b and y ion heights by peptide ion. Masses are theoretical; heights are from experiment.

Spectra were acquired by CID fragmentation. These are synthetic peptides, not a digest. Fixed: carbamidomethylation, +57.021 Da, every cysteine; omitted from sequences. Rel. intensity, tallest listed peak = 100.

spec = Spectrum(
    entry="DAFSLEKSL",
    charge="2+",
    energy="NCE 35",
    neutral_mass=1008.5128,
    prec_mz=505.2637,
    mass=[187.07, 219.13, 334.14, 347.23, 396.20, 412.23, 421.17, 439.72, 447.75, 476.27, 534.26, 589.36, 663.30, 676.39, 791.39, 823.46, 878.43],
    i=[15.00, 25.00, 32.01, 21.00, 4.00, 68.02, 22.00, 18.01, 2.00, 54.98, 17.00, 37.01, 26.00, 100.00, 28.00, 37.01, 50.98],
    assignment=["b2", "y2", "b3", "y3", "b7²⁺", "y7²⁺", "b4", "b8²⁺", "y8²⁺", "y4", "b5", "y5", "b6", "y6", "b7", "y7", "b8"]
)

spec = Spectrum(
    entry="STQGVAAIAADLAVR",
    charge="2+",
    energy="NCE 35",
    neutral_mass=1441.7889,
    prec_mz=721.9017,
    mass=[274.19, 317.15, 345.22, 374.17, 458.31, 473.24, 485.79, 535.32, 544.27, 563.83, 573.34, 615.31, 627.86, 644.37, 678.39, 715.41, 728.39, 799.43, 828.49, 870.47, 899.53, 970.57, 985.49, 1069.64, 1098.58, 1126.66, 1169.62, 1268.68],
    i=[18.01, 1.00, 13.00, 5.00, 20.00, 18.01, 1.00, 1.00, 10.00, 2.00, 49.00, 21.00, 26.00, 83.01, 4.00, 48.00, 4.00, 38.99, 56.98, 28.00, 60.01, 100.00, 10.00, 7.00, 13.00, 14.00, 27.00, 14.00],
    assignment=["y2", "b3", "y3", "b4", "y4", "b5", "y10²⁺", "y11²⁺", "b6", "y12²⁺", "y5", "b7", "y13²⁺", "y6", "y14²⁺", "y7", "b8", "b9", "y8", "b10", "y9", "y10", "b11", "y11", "b12", "y12", "b13", "b14"]
)

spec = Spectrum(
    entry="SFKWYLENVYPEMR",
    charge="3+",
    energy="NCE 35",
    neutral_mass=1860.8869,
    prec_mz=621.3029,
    mass=[235.11, 266.63, 306.16, 348.16, 363.20, 413.22, 435.20, 454.72, 477.74, 519.24, 532.25, 534.76, 549.28, 575.78, 584.30, 657.31, 665.83, 695.32, 712.35, 714.35, 750.35, 778.87, 794.39, 814.40, 825.43, 844.39, 908.43, 954.47, 1037.47, 1068.51, 1150.56, 1167.58, 1330.65],
    i=[2.00, 11.00, 5.00, 18.99, 9.00, 3.00, 4.00, 9.00, 4.00, 6.00, 97.02, 17.00, 4.00, 16.00, 81.98, 15.00, 34.01, 100.00, 6.00, 3.00, 6.00, 2.00, 9.00, 14.00, 7.00, 1.00, 7.00, 10.00, 1.00, 6.00, 2.00, 11.00, 2.00],
    assignment=["b2", "y4²⁺", "y2", "y5²⁺", "b3", "b6²⁺", "y3", "y7²⁺", "b7²⁺", "y8²⁺", "y4", "b8²⁺", "b4", "y9²⁺", "b9²⁺", "y10²⁺", "b10²⁺", "y5", "b5", "b11²⁺", "y11²⁺", "b12²⁺", "y6", "y12²⁺", "b6", "b13²⁺", "y7", "b7", "y8", "b8", "y9", "b9", "b10"]
)